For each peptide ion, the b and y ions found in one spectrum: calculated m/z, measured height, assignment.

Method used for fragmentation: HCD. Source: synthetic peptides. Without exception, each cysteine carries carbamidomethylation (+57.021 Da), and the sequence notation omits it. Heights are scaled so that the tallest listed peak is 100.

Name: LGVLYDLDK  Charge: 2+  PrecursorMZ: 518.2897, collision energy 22
147.113 : 5 (y1);
171.113 : 40 (b2);
262.140 : 6 (y2);
270.181 : 83 (b3);
375.224 : 7 (y3);
383.265 : 22 (b4);
383.703 : 2 (y6²⁺);
433.237 : 41 (y7²⁺);
461.748 : 2 (y8²⁺);
490.251 : 18 (y4);
546.329 : 4 (b5);
653.314 : 91 (y5);
661.356 : 2 (b6);
766.398 : 100 (y6);
774.440 : 1 (b7);
865.467 : 30 (y7);
889.467 : 2 (b8);
922.488 : 51 (y8)

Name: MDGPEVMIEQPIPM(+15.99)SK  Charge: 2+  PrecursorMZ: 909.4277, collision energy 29
234.145 : 3 (y2);
304.096 : 3 (b3);
478.233 : 100 (y4);
530.192 : 9 (b5);
629.260 : 18 (b6);
688.370 : 31 (y6);
757.883 : 2 (y13²⁺);
760.300 : 8 (b7);
816.428 : 2 (y7);
873.384 : 7 (b8);
945.471 : 22 (y8);
1058.555 : 20 (y9);
1130.486 : 3 (b10);
1189.596 : 28 (y10);
1288.664 : 7 (y11)

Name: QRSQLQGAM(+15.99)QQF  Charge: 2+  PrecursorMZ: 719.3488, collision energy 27
166.086 : 9 (y1);
285.167 : 15 (b2);
294.145 : 19 (y2);
371.204 : 1 (b6²⁺);
372.199 : 6 (b3);
399.714 : 3 (b7²⁺);
422.203 : 10 (y3);
435.233 : 11 (b8²⁺);
500.258 : 28 (b4);
508.751 : 23 (b9²⁺);
569.239 : 16 (y4);
572.780 : 31 (b10²⁺);
613.342 : 53 (b5);
636.809 : 40 (b11²⁺);
640.276 : 3 (y5);
697.297 : 13 (y6);
741.400 : 100 (b6);
798.422 : 19 (b7);
825.356 : 12 (y7);
869.459 : 65 (b8);
938.440 : 5 (y8);
1016.494 : 57 (b9);
1144.553 : 42 (b10);
1153.531 : 3 (y10);
1272.611 : 3 (b11);
1309.632 : 1 (y11)

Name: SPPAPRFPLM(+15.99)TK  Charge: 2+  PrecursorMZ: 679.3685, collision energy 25
185.092 : 33 (b2);
587.326 : 33 (y10²⁺);
635.852 : 67 (y11²⁺);
1173.645 : 100 (y10)

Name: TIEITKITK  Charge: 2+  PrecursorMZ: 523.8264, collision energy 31
147.113 : 6 (y1);
215.139 : 44 (b2);
248.160 : 8 (y2);
344.182 : 18 (b3);
361.245 : 7 (y3);
416.761 : 8 (y7²⁺);
457.266 : 2 (b4);
473.303 : 9 (y8²⁺);
489.340 : 8 (y4);
590.387 : 23 (y5);
686.408 : 7 (b6);
703.471 : 26 (y6);
799.492 : 2 (b7);
832.514 : 100 (y7);
945.598 : 2 (y8)